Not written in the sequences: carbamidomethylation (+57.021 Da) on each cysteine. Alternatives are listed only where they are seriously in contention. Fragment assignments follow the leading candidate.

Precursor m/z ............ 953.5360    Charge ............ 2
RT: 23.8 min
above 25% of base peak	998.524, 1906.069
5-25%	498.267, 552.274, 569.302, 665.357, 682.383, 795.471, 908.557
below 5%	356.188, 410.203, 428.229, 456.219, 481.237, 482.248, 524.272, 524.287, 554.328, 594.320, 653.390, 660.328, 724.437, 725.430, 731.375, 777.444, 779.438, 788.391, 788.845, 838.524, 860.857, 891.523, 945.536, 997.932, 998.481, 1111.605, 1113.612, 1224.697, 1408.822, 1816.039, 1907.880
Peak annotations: 660.328 y5, 731.375 y6 +A, 788.391 y7 +G, 998.524 y9 +PI, 1111.605 y10 +I, 1224.697 y11 +L, 1408.822 y13 +AI, 356.188 b4, 498.267 b6 +AA, 569.302 b7 +A, 682.383 b8 +I, 795.471 b9 +L, 908.557 b10 +I, 410.203 b5-NH3, 481.237 b6-NH3, 552.274 b7-NH3, 665.357 b8-NH3, 891.523 b10-NH3, 1906.069 precursor
Possible identities:
  LGANAAAILIPIGAEDQLR | 99%
Formula: C84H144N24O26; Explained intensity: 86%; Protein: Elongation factor G (fusA, B2UMU2); Protein positions: 176-194; Organism: Akkermansia muciniphila; Measured neutral mass: 1905.057 Da

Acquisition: Derived from Akkermansia muciniphila ATCC BAA-835. The protein sample was treated with trypsin for digestion. The instrument in this experiment was timsTOF Pro.